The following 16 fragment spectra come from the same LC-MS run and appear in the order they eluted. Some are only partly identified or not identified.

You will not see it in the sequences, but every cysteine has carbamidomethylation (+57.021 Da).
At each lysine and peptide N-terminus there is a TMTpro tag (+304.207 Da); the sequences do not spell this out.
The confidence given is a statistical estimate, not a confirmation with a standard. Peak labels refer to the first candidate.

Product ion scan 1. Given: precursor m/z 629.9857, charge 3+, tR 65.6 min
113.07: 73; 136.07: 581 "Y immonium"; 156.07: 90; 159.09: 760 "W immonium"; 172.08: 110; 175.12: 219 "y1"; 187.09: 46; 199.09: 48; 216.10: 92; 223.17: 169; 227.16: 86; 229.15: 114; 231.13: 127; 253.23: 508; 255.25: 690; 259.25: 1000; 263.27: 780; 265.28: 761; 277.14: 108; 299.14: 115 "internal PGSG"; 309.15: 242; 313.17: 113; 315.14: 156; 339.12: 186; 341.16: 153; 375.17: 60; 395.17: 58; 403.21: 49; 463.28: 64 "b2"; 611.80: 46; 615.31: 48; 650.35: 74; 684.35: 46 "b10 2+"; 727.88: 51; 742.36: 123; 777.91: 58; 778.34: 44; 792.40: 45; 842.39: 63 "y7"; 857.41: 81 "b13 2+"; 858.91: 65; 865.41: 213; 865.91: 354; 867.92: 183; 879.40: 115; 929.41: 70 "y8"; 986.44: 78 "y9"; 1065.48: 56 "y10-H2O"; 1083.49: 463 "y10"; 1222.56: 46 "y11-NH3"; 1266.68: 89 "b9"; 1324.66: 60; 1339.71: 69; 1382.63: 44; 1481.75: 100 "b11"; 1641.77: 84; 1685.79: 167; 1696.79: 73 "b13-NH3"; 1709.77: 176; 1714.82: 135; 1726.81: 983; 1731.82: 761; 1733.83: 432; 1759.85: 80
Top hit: TGWRPGSGYTNTMR
Chance of being right: 95%
Bonds covered: 9 of 13
Termini: one end was not made by the enzyme

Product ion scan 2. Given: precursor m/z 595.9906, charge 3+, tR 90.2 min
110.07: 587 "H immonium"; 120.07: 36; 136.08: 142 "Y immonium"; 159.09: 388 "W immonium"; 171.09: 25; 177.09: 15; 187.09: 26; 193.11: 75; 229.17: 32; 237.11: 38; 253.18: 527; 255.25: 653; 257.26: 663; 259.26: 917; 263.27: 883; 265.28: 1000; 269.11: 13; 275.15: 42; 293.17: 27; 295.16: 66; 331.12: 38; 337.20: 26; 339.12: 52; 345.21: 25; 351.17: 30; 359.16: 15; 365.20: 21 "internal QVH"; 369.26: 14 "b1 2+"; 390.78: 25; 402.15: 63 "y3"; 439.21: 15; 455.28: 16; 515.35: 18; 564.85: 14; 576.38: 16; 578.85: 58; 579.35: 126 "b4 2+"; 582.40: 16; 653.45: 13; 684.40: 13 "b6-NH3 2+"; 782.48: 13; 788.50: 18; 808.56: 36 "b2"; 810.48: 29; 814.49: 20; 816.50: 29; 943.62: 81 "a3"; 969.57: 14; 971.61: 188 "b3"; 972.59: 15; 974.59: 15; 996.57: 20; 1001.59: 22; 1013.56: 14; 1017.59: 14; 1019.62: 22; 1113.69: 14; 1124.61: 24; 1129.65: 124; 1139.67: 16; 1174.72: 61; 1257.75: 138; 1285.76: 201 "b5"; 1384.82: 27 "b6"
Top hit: KAYWQVHMD
Chance of being right: 60%

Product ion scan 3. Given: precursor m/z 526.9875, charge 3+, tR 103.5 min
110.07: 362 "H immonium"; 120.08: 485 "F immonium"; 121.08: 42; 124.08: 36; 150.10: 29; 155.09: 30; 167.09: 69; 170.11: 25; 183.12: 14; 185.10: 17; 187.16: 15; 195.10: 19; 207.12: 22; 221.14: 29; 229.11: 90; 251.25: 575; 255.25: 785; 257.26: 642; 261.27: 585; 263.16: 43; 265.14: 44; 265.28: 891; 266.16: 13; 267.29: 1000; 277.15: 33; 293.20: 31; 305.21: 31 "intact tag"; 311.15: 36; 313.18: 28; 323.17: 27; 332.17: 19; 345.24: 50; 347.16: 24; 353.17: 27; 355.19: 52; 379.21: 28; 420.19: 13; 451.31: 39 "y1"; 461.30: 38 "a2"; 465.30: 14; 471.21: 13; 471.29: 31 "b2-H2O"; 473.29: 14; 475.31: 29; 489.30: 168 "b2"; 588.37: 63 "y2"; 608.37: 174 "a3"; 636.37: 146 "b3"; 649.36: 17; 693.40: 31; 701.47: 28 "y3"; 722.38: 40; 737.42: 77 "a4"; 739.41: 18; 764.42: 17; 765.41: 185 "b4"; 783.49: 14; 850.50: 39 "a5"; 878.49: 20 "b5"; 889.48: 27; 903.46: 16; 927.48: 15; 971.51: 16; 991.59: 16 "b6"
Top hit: PSFELLHK
Chance of being right: 70%

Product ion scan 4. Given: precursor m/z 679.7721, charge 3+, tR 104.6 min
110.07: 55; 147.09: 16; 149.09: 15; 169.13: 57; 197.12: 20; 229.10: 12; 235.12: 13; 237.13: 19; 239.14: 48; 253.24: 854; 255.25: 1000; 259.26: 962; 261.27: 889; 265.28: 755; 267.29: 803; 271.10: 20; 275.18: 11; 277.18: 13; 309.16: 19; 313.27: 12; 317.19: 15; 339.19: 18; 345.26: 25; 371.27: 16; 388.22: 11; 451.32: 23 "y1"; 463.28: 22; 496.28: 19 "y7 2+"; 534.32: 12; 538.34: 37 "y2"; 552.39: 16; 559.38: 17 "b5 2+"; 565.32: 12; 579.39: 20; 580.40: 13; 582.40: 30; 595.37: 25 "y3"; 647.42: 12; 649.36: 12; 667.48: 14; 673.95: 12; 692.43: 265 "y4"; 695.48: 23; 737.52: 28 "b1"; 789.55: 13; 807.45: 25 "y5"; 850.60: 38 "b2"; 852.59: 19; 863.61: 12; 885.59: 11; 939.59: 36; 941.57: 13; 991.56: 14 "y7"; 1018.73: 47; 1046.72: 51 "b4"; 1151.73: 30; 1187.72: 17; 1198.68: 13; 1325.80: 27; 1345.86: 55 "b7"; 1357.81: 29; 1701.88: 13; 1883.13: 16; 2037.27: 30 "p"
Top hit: KLPVALDPGSK
Chance of being right: 90%
Bonds covered: 9 of 10
Termini: one end was not made by the enzyme

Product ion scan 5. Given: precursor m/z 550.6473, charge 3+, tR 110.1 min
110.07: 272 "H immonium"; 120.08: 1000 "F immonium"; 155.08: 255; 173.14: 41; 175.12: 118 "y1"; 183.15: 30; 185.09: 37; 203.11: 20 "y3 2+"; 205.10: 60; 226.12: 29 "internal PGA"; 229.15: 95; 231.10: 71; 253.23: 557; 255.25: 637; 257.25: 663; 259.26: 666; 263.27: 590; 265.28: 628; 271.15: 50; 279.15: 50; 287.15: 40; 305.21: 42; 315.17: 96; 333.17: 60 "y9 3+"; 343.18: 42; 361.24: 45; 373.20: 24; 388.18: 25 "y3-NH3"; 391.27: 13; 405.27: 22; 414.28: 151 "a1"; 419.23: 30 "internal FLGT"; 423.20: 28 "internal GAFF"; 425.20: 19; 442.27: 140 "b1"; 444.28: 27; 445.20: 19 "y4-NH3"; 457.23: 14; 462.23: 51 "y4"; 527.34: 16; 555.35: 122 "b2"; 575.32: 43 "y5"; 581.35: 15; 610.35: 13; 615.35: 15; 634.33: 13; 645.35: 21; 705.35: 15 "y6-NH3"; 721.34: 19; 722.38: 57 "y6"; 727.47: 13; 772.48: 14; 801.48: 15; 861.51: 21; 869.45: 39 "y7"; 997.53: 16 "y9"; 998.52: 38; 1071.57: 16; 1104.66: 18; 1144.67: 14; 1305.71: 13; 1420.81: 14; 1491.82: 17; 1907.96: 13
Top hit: HLPGAFFLGTER via the M+1 peak
Chance of being right: 90%
Bonds covered: 9 of 11

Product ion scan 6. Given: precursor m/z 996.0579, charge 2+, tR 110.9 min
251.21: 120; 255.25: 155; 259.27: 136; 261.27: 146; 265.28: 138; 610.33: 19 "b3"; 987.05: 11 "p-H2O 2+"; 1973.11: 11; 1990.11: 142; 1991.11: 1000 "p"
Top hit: SMSPAQLGSTIYK
Chance of being right: 55%

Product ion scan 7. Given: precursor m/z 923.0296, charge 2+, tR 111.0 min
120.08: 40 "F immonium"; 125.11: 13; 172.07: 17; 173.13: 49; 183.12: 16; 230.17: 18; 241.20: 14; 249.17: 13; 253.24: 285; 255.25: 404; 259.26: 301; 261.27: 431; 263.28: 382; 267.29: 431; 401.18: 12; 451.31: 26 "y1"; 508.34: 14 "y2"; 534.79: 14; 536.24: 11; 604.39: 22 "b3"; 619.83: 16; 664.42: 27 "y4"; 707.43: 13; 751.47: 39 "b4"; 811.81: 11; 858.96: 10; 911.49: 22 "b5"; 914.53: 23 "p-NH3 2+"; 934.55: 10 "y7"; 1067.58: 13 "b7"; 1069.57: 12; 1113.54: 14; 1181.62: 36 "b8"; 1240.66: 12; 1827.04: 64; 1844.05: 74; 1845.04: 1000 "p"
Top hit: VVTFCGVNGVGK
Chance of being right: 90%
Bonds covered: 7 of 11
Termini: one end was not made by the enzyme

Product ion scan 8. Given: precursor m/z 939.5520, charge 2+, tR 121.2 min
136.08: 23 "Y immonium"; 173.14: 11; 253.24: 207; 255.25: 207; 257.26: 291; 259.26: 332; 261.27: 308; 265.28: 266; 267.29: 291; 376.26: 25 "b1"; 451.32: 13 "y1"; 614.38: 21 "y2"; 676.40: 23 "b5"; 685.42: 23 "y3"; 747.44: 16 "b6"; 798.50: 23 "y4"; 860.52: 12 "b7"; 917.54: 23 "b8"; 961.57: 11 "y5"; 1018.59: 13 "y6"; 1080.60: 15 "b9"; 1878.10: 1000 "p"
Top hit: AAGTAALGYLAYK
Chance of being right: 90%
Bonds covered: 9 of 12
Termini: one end was not made by the enzyme

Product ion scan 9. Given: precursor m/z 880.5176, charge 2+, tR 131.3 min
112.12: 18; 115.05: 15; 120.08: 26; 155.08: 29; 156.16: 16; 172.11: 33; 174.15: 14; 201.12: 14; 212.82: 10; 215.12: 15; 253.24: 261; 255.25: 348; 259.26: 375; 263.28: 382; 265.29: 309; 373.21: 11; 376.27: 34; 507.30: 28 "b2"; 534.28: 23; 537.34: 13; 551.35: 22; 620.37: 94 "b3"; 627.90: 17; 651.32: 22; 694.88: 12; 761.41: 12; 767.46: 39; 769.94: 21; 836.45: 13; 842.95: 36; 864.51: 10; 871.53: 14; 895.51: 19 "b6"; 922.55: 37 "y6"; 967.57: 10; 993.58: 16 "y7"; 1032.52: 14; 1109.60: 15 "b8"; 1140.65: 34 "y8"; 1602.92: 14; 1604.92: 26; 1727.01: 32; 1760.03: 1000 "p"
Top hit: AMIFAGVDVTK
Chance of being right: 80%

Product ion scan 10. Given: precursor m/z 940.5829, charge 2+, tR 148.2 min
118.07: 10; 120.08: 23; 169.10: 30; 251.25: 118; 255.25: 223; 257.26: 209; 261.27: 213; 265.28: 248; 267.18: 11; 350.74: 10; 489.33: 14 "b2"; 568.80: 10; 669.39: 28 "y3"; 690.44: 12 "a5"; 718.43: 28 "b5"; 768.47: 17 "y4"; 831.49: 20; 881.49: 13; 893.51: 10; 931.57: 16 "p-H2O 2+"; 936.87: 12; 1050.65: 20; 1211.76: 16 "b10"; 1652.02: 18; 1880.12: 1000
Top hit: LAASALPALVMSK
Chance of being right: 70%

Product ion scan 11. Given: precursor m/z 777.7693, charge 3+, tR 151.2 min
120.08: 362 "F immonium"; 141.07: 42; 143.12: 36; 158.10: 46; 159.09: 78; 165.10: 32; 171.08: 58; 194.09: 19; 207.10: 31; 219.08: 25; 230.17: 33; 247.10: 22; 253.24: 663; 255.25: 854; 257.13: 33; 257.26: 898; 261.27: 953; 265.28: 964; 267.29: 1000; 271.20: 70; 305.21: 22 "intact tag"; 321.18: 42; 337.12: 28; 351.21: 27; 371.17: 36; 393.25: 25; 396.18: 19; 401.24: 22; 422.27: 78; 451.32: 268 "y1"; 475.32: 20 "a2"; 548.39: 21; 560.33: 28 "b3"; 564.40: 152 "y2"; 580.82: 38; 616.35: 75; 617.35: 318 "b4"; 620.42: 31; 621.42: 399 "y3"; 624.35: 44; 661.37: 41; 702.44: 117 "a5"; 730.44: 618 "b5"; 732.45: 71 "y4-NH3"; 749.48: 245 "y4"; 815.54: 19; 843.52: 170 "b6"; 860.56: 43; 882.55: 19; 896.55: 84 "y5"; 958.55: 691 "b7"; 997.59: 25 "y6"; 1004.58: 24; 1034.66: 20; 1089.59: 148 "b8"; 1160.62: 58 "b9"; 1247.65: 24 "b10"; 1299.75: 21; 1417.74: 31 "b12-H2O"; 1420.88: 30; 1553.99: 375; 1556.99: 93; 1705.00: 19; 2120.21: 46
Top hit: PTGGIIDMASSTFQGIK
Chance of being right: 99%
Bonds covered: 14 of 16

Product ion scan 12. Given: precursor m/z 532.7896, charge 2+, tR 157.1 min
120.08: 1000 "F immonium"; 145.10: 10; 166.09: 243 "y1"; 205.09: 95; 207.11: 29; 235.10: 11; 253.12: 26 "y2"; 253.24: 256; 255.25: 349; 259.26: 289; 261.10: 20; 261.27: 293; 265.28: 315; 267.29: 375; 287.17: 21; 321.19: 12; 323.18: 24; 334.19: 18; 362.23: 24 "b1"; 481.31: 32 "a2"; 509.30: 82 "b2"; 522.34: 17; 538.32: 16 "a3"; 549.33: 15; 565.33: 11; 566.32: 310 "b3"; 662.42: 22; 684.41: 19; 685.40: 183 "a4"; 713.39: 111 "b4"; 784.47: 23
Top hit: GFGFVSF
Chance of being right: 98%
Bonds covered: 6 of 6
Termini: one end was not made by the enzyme

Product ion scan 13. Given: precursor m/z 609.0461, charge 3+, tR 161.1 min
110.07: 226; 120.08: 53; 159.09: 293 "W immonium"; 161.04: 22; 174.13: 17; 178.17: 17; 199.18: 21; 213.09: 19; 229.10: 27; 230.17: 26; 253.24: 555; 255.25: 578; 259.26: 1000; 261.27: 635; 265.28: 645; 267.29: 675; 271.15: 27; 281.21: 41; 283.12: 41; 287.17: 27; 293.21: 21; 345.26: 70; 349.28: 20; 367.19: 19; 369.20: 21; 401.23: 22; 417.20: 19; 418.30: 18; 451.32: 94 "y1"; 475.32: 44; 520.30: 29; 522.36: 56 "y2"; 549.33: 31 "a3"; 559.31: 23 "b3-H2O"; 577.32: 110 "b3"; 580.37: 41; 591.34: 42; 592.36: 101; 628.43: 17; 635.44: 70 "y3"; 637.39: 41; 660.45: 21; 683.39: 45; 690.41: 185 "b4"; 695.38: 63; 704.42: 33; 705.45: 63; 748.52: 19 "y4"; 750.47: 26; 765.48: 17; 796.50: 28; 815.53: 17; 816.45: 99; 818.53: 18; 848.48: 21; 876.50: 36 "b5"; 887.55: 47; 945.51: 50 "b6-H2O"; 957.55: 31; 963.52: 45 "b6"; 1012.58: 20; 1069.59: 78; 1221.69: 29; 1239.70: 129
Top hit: NGTLWSLIIAK via the M+1 peak
Chance of being right: 90%
Bonds covered: 8 of 10

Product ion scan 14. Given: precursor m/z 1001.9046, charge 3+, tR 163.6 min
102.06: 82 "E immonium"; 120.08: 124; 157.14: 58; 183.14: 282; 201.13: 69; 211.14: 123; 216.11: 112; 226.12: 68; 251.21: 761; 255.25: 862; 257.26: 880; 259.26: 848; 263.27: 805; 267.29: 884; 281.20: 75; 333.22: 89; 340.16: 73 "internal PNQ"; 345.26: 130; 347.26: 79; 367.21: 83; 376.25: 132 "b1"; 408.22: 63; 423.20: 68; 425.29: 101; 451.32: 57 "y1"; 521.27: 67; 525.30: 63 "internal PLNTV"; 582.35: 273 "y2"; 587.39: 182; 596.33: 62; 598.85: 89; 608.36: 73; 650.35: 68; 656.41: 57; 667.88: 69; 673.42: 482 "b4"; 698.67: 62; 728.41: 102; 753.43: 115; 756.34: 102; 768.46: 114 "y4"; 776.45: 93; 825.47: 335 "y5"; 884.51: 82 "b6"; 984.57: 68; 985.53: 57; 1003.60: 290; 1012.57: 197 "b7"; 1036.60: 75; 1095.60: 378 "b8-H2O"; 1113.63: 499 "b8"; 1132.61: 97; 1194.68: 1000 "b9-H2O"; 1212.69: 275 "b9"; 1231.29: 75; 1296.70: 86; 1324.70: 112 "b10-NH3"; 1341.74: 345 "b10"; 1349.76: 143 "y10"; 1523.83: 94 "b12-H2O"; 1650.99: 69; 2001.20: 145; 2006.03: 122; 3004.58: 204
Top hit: APLSPNQTVELSLPLNTVGSVMK
Chance of being right: 99%
Bonds covered: 12 of 22
Termini: one end was not made by the enzyme

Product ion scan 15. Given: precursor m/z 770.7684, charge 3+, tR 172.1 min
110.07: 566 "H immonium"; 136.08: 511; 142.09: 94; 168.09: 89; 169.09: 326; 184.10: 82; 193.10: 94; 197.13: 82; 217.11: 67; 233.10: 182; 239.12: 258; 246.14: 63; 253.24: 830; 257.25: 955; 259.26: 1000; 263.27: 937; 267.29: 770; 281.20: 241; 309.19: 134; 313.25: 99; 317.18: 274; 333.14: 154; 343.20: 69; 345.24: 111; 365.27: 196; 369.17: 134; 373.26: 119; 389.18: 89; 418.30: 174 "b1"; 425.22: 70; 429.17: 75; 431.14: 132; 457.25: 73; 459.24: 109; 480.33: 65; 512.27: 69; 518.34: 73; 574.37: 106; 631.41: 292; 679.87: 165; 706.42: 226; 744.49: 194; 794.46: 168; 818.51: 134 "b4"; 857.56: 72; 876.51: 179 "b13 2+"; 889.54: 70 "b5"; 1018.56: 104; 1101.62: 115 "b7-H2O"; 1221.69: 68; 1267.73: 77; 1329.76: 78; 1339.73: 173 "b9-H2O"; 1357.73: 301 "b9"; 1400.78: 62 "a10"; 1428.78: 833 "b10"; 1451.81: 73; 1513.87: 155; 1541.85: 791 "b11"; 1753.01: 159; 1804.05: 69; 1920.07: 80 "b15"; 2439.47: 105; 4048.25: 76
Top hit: ITWLAETTHALPIPAICV
Chance of being right: 70%

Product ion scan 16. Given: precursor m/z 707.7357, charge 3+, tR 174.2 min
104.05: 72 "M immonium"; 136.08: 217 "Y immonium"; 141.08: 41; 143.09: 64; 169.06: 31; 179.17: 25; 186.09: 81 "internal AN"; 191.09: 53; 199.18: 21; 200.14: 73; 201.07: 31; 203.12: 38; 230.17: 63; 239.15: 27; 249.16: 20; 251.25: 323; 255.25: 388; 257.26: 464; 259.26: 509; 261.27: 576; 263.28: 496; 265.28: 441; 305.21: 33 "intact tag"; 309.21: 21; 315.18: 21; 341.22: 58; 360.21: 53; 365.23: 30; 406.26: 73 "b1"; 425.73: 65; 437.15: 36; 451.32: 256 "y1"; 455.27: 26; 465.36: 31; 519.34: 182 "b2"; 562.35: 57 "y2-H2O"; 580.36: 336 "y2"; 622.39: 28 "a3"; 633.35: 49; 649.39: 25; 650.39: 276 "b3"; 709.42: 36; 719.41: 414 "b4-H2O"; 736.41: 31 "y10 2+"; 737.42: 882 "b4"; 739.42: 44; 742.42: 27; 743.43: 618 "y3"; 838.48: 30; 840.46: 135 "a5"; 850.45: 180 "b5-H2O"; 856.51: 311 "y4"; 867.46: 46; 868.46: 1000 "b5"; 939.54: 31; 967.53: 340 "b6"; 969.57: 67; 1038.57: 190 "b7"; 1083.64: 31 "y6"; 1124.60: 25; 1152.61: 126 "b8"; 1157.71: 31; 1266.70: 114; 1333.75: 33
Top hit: TLMSMVANLLYEK
Chance of being right: 99%
Bonds covered: 12 of 12
Termini: one end was not made by the enzyme

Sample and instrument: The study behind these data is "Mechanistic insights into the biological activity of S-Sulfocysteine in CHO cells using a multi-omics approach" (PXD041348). The biological source of the sample is Cricetulus griseus. Recorded for this sample: run type: fraction series; strain: CHO-K1 GS; material: cells; extract: tryptic peptides, high pH reversed-phase fraction; fraction: fraction 4. Enzyme used for proteolysis: trypsin. Source instrument: timsTOF Pro.